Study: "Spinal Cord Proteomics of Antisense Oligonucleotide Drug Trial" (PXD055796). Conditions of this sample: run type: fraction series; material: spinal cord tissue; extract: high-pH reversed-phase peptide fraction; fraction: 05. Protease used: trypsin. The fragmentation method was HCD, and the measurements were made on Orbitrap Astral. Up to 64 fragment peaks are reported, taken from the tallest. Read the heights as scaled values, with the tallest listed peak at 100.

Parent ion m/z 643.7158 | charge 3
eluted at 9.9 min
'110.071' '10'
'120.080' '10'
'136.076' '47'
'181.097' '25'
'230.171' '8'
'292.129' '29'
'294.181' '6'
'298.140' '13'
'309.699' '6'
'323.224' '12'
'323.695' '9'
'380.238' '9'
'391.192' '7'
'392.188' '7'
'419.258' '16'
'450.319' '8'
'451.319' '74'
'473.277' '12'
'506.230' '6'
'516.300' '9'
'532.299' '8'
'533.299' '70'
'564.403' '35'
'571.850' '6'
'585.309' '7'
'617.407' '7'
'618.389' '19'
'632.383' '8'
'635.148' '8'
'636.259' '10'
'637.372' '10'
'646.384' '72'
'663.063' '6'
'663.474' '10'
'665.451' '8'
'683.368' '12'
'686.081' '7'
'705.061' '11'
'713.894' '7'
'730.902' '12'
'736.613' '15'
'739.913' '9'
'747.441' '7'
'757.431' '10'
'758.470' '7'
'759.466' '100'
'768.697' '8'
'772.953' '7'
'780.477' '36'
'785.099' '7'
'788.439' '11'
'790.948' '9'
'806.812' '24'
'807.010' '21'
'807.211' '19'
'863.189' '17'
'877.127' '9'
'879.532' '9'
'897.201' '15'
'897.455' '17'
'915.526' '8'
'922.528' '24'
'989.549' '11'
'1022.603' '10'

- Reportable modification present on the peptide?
  Yes. Modification entry: a TMTpro tag on the N-terminus and a TMTpro tag on K11.

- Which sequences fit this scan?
  - [+304.2071]-NNLIYQVDTLK[+304.2071] (confidence 99%)

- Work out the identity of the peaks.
  * 136.076 = Imm-Y
* 292.129 = int(YQ)
* 419.258 = b1
* 451.319 = y1
* 533.299 = b2
* 564.403 = y2
* 618.389 = a3
* 646.384 = b3
* 665.451 = y3
* 759.466 = b4
* 780.477 = y4
* 922.528 = b5

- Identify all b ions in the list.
  b1, b2, b3, b4 and b5.

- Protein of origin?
  Leucine-rich repeat flightless-interacting protein 2 (LRRFIP2, Q9Y608), residues 394 to 404.

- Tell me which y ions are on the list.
  y1, y2, y3 and y4.

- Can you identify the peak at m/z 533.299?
  That peak, m/z 533.299, is b2: the first 2 residues (NN), charge 1+.